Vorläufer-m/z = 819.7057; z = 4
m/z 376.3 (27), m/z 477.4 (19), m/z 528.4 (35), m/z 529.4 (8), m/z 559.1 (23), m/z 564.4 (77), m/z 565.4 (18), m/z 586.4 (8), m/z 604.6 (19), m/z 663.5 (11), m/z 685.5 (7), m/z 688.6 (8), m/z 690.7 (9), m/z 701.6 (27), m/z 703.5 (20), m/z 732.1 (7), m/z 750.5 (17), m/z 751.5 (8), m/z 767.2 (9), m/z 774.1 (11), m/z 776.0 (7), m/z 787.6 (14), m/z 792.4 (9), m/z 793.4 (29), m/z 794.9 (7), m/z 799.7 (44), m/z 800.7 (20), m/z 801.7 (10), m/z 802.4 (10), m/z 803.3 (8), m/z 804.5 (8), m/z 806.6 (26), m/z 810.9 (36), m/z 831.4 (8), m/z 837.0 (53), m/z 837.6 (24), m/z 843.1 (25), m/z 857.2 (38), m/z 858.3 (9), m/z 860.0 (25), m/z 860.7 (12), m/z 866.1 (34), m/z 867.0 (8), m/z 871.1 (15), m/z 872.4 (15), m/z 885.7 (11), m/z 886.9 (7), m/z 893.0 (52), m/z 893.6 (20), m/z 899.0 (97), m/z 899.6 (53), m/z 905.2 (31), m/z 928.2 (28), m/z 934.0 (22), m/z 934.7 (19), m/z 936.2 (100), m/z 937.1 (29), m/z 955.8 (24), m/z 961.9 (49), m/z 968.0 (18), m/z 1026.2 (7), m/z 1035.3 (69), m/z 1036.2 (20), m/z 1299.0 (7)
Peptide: [TMT6plex]-LSVGSVTSRPSTPTLGTPTPQTMSVSTK[TMT6plex] (0.99)
PTMs: a TMT 6/10/11-plex tag on the N-terminus and a TMT 6/10/11-plex tag on K28; Explained intensity: 33%; Bonds covered: 12 of 27; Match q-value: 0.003; Species: Homo sapiens
Fragment annotation: y1 at 376.3 | y2 at 477.4 | b9^2 at 559.1 | y3 at 564.4 | y3 13C at 565.4 | b4 at 586.4 | y9^2 at 604.6 | y4 at 663.5 | b12^2 at 701.6 | y11^2 at 703.5 | y5 at 750.5 | y5 13C at 751.5 | b15^2 at 857.2 | b16^2 at 885.7 | b17^2 at 936.2 | b19-18^2 at 1026.2 | b19^2 at 1035.3

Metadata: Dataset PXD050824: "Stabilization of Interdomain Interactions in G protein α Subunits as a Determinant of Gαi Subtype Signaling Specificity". This one is from Homo sapiens. Cleaved with trypsin. Fragment spectra were generated by CID and measured on Orbitrap Fusion. Expect fragment mass errors of up to 0.5 m/z.